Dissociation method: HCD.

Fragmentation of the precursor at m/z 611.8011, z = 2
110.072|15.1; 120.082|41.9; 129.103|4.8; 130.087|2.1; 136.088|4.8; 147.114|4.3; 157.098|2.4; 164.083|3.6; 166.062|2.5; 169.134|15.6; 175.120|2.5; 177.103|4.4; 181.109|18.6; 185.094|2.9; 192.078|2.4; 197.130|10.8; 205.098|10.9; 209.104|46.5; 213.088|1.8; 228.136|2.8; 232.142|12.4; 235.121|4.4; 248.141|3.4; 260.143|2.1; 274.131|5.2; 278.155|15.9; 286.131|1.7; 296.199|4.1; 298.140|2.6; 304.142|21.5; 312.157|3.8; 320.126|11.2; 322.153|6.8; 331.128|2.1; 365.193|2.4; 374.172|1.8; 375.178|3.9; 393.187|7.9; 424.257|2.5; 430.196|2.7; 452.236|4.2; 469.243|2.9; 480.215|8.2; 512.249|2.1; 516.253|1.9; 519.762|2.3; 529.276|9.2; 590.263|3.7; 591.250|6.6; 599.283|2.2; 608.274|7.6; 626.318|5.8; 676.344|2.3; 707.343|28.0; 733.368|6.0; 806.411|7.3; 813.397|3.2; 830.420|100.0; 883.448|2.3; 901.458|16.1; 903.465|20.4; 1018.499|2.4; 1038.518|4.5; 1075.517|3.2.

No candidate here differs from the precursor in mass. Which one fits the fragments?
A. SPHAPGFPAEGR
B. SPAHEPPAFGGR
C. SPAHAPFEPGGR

Candidate A: SPHAPGFPAEGR.

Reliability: 90%
Fragment ions:
H immonium	110.072
F immonium	120.082
a2	157.098
y1	175.120
int(GF-CO)	177.103
int(HA-CO)	181.109
b2	185.094
int(GF)	205.098
int(HA)	209.104
y2	232.142
int(PH)	235.121
int(PAE)	298.140
b3-H2O	304.142
b3	322.153
a4	365.193
b4-H2O	375.178
b4	393.187
y5-NH3	512.249
y10^2	519.762
y5	529.276
int(PGFPAE)	599.283
y6	676.344
y7	733.368
y8-NH3	813.397
y8	830.420
y9-H2O	883.448
y9	901.458
y10	1038.518